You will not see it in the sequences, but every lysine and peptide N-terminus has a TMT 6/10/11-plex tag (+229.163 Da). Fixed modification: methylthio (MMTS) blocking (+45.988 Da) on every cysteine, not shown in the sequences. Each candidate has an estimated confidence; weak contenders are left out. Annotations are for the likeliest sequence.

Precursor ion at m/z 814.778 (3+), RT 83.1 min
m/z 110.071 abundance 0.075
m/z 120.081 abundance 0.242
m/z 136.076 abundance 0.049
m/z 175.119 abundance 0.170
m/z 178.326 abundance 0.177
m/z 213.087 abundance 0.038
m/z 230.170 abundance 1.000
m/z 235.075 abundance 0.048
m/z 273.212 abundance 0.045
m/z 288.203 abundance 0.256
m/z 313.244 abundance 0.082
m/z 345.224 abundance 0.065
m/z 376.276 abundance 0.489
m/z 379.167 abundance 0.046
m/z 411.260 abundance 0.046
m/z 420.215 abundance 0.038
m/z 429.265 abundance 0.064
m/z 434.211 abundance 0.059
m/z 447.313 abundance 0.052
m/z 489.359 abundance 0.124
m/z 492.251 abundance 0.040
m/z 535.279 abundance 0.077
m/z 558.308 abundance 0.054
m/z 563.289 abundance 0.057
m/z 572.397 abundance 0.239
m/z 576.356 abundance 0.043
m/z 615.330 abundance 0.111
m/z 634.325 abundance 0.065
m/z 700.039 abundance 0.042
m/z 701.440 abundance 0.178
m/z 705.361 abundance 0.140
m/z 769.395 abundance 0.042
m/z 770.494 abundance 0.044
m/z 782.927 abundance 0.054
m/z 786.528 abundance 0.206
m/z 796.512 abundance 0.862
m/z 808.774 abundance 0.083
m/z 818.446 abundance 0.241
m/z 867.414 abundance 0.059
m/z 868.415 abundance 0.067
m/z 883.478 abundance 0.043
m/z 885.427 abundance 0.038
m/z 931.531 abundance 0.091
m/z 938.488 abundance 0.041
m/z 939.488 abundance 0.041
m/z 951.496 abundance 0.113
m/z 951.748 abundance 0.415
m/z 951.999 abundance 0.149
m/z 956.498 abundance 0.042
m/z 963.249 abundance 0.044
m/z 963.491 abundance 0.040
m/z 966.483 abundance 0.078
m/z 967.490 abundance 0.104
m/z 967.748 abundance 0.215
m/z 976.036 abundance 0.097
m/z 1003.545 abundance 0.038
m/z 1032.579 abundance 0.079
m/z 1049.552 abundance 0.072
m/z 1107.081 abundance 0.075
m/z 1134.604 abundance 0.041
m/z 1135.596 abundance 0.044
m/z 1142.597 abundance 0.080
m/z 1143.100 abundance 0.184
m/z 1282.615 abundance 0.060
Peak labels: y1 at 175.119 | y3 at 345.224 | y7 at 769.395 | y10++ at 535.279 | y19++ at 976.036 | y20++ at 1032.579 | b1 at 379.167 | b2 at 492.251 | b3 at 563.289 | b4 at 634.325 | b5 at 705.361 | b6 at 818.446 | b7 at 931.531 | b18++ at 1049.552 | b20++ at 1134.604 | y12-NH3 at 1282.615 | parent-H2O+++ at 808.774 | immonium H at 110.071 | intact tag at 230.170
Best match: CLAAALIVLTESGRSAHQ(deam)VAR (95%)
Modified residues: deamidation on Q18
Molecular formula: C101[13C]4H181N30[15N]O31S2
Cleavages seen: 11 of 20
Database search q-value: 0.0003
From protein: Isoform M1 of Pyruvate kinase PKM (Pkm, P52480-2)
Residues: 423-443
Protein's organism: Mus musculus
Neutral mass: 2441.312 Da
Residues the ladder does not order: V8-E11, S12-R14, S15-Q18, V19-A20

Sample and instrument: Derived from Mus musculus. Experimental condition: strain: C57BL/6J; material: quadriceps muscle; extract: TiO2 phosphopeptide enrichment (acetyl-lysine flow-through); sex: male; mixed groups: young, aged, aged + Corylin, pooled reference. Proteolysis was carried out with trypsin. The mass spectrometer was Orbitrap Fusion Lumos.